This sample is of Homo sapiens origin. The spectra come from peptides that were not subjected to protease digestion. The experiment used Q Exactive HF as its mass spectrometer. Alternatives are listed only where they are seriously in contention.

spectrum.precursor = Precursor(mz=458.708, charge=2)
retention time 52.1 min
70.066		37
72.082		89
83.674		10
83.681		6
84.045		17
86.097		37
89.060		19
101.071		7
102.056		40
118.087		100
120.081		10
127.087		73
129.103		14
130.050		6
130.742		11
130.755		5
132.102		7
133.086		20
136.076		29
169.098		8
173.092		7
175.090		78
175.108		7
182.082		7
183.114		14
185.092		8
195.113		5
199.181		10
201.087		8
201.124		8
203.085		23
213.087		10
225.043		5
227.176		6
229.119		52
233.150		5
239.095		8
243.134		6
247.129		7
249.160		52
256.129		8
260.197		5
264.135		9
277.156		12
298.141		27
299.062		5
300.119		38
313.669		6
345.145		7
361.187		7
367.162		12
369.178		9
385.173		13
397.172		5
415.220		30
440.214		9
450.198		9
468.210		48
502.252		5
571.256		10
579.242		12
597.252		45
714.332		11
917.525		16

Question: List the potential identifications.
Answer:
  AMPDSPAEV - almost certain

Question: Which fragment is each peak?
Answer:
70.07	Imm-P
72.08	Imm-V
84.05	Imm-E-H2O
102.06	Imm-E
118.09	y1
175.09	a2
203.09	b2
229.12	y2-H2O
247.13	y2
256.13	internal SPA
298.14	internal PAE
300.12	internal PDS
385.17	internal SPAE
397.17	internal PDSP
415.22	y4
450.20	prec-NH3 2+
468.21	internal PDSPA
502.25	y5
597.25	internal PDSPAE
714.33	y7

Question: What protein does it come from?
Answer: Protein CBFA2T3 (CBFA2T3, O75081), residues 61 to 69.